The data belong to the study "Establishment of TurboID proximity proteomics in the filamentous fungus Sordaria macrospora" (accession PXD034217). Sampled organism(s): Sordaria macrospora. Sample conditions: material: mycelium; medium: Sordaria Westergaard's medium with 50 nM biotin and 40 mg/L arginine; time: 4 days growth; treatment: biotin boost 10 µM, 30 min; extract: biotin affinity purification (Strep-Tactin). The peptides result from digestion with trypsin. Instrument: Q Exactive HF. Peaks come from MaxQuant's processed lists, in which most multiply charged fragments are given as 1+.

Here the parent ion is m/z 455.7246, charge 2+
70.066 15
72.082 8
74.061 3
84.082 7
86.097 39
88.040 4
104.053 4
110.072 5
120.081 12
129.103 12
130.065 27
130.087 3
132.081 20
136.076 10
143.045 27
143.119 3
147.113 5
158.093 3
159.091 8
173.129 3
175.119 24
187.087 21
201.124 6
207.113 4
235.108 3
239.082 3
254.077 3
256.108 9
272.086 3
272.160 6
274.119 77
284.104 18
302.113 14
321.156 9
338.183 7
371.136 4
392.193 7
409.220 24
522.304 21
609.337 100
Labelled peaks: 175.12 y(1) +R | 338.18 y(2) +Y | 409.22 y(3) +A | 522.30 y(4) +L | 609.34 y(5) +S | 302.11 b(2) +DW | 158.09 y(1)-NH3 | 321.16 y(2)-NH3 | 392.19 y(3)-NH3 | 284.10 b(2)-H2O | 371.14 b(3)-H2O | 88.04 a(1) | 274.12 a(2) | 173.13 internal SL-CO | 201.12 internal SL | 207.11 internal AY-CO | 235.11 internal AY | 272.16 internal SLA | 86.10 imm(L/I) | 136.08 imm(Y) | 159.09 imm(W)
Top candidate: DWSLAYR 0.99
Theoretical neutral mass: 909.4345 Da
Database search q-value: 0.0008
From protein: DUF6314 domain-containing protein (SMACR_01467, A0A8S8ZS00)
Protein positions: 668-674
Order not fixed by the main ion series: D1-W2